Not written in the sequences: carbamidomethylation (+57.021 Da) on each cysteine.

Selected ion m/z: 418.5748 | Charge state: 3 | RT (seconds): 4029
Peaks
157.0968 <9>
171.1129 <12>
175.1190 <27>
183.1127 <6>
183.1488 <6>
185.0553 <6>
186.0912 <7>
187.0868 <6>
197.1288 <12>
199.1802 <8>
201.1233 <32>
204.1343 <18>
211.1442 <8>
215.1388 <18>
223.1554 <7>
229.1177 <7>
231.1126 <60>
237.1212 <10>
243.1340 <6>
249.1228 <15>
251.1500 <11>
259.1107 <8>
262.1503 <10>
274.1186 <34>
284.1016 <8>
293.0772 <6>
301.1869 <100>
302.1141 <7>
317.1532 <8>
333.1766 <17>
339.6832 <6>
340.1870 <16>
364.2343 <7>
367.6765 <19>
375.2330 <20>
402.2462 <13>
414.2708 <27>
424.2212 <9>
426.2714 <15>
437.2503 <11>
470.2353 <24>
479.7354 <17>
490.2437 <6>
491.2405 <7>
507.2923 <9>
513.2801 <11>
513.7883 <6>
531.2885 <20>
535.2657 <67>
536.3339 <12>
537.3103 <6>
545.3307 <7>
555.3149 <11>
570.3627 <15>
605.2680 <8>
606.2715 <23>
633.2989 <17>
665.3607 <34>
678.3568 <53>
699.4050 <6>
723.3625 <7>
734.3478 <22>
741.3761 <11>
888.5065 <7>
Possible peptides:
#1 KSPLEEGVLPGK (confidence 0.99)
Elemental formula: C56H96N14O18 | Theoretical neutral mass: 1252.7027 Da | Share of listed intensity explained: 23% | Bonds covered: 8 of 11 | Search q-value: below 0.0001 | Source protein: Type 2 topoisomerase subunit B (gyrB, O67137) | Residues the ladder does not order: K1-P3, G11-K12
Interpreted peaks:
mz,ion
204.13,y2
301.19,y3
414.27,y4
570.36,y6
699.41,y7
157.10,b3++
426.27,b4
555.31,b5
741.38,b7
537.31,b5-H2O
723.36,b7-H2O
340.19,internal PLE

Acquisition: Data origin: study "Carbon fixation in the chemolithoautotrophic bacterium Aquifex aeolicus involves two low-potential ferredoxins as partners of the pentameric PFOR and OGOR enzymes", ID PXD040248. The sample was sourced from Aquifex aeolicus. Conditions of this sample: strain: VF5; material: cells; medium: SME mineral medium with thiosulfate under H2/CO2; time: late exponential phase; extract: total protein extract (5% SDS), S-Trap digestion. Protein cleavage by trypsin. MS2 spectra: HCD, acquired on Q Exactive.